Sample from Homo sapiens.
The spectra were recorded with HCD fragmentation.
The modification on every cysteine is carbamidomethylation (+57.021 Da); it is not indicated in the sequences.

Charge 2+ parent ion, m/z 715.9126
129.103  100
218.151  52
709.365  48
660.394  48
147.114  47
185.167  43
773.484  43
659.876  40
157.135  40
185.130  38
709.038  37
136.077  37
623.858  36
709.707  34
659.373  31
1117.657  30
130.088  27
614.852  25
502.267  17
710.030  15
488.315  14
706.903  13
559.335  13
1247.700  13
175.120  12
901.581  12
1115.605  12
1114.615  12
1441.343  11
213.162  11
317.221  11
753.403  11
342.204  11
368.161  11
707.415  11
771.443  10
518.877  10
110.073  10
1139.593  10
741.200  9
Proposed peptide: LAETDKITLEVAK (prob. 99%)
Modified residues: none
Molecular formula: C63H111N15O22
Calculated mass: 1429.8028 Da
Matched intensity: 63%
Protein match: V-type proton ATPase catalytic subunit A (ATP6V1A, P38606)
Residues: 501-513
Protein's organism: Homo sapiens
Neutral mass: 1429.811 Da
Residues whose order the peaks leave open: T4-D5, T8-E10
Peak identities: 147.11 y1; 218.15 y2; 317.22 y3; 660.39 y6; 773.48 y7; 901.58 y8; 1117.66 y10; 559.34 y10 2+; 623.86 y11 2+; 659.37 y12 2+; 185.13 b2; 771.44 b7; 1114.62 b10; 129.10 y1-H2O; 130.09 y1-NH3; 614.85 y11-H2O 2+; 157.14 a2; 706.90 precursor-H2O 2+; 342.20 int(LEV); 659.88 y12 2+ isotope